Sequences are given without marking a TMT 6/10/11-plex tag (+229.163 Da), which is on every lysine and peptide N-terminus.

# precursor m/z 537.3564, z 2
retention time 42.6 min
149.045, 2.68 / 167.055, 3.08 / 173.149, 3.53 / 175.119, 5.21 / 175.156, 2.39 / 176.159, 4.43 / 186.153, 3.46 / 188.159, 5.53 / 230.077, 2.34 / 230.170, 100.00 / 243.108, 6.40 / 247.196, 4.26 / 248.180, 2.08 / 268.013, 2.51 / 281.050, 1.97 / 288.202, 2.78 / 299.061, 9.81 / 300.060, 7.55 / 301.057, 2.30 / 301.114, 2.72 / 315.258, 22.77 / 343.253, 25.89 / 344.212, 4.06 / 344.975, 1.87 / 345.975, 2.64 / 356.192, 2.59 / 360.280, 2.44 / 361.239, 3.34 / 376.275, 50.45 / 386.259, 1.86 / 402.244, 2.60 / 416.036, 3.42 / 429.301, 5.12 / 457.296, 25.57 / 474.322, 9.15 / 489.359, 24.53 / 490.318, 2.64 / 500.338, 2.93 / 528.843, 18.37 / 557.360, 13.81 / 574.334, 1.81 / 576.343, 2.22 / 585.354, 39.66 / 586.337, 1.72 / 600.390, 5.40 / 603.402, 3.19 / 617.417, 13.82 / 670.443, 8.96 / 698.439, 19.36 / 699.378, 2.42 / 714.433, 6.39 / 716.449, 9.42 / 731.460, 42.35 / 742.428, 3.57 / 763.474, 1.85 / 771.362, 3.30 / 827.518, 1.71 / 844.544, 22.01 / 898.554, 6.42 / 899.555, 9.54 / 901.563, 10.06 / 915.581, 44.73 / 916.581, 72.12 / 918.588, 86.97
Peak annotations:
376.275,y1
489.359,y2
617.417,y4
731.460,y6
343.253,b1
457.296,b3
585.354,b5
698.439,b6
600.390,y4-NH3
714.433,y6-NH3
315.258,a1
429.301,a3
557.360,a5
670.443,a6
528.843,precursor-NH3++
243.108,int. GGGA
230.170,tag ion
Sequence: LGGGAIK - low, 55% or anything else - low, 45%
Neutral mass: 1072.698 Da

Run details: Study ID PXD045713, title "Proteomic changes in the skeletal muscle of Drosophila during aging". The sample was sourced from Drosophila melanogaster. Recorded for this sample: run type: fraction series; strain: w1118; material: thorax (skeletal muscle), male; mixed conditions: age 1 week and 8 weeks; fraction: 4. Digestion protease: trypsin. How were the spectra acquired? On Orbitrap Fusion, using HCD.